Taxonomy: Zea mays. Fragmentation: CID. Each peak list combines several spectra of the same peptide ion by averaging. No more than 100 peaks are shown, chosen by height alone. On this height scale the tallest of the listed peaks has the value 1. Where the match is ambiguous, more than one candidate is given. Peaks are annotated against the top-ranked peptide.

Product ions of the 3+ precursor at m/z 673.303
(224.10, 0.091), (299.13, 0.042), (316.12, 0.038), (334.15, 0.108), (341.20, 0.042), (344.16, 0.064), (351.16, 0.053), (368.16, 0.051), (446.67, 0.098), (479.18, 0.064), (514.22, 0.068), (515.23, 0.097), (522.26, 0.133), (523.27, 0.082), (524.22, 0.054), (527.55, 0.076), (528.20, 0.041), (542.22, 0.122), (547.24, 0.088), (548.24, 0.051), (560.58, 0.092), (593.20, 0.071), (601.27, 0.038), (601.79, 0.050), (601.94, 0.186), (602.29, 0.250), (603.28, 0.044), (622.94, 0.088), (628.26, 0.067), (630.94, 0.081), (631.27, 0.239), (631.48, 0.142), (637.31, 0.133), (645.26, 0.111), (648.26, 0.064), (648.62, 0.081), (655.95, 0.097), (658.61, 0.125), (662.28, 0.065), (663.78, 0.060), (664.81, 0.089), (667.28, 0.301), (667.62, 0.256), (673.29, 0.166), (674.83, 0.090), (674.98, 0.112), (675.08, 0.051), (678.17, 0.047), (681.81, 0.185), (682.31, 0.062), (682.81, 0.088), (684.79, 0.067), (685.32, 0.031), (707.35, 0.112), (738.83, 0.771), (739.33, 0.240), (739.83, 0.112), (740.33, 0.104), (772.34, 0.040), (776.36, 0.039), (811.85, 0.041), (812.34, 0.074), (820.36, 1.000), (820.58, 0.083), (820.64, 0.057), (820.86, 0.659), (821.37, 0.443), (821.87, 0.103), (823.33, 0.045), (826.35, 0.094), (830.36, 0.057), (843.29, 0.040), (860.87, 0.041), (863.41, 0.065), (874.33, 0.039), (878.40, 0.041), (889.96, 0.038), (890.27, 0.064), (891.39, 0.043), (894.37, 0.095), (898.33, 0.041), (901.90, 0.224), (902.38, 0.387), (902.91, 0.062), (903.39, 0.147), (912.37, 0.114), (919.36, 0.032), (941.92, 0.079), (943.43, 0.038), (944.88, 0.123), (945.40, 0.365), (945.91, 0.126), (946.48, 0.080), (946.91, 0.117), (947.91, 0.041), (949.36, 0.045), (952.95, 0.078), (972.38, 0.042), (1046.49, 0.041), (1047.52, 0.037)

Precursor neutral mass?
Result 2016.887 Da; calc: (m/z − 1.00728) × 3.

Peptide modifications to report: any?
Yes, this peptide carries carbamidomethylation on C7.

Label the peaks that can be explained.
y4: 522.26
y6 +AN: 707.35
y10: 1046.49
y11²⁺ +R: 601.79
y12²⁺ +C(+57.02): 681.81
y13²⁺ +N: 738.83
y14²⁺ +Y: 820.36
y15²⁺ +Y: 901.90
y16²⁺ +S: 945.40
b5: 542.22
b8 +NC(+57.02)R: 972.38
y10-NH3²⁺: 515.23
y14-NH3²⁺: 811.85
b5-H2O: 524.22
a5: 514.22
precursor-H2O³⁺: 667.28
precursor³⁺: 673.29
internal-SYYN: 528.20
precursor-H2O³⁺ M+1: 667.62
y12²⁺ M+1: 682.31
y12²⁺ M+2: 682.81
y13²⁺ M+1: 739.33
y13²⁺ M+2: 739.83
y13²⁺ M+3: 740.33
y14²⁺ M+1: 820.86
y14²⁺ M+2: 821.37
y14²⁺ M+3: 821.87
y15²⁺ M+1: 902.38
y16²⁺ M+1: 945.91

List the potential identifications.
GASYYNC(+57.02)RPGGQANPYSR [confident]

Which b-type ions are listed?
b5 and b8.

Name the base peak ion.
It is y14²⁺ at m/z 820.36: the last 14 residues (YNCRPGGQANPYSR), charge 2+.

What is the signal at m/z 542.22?
For m/z 542.22, the assignment is b5: the first 5 residues (GASYY), charge 1+.

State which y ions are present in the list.
y4, y6, y10, y11, y12, y13, y14, y15 and y16.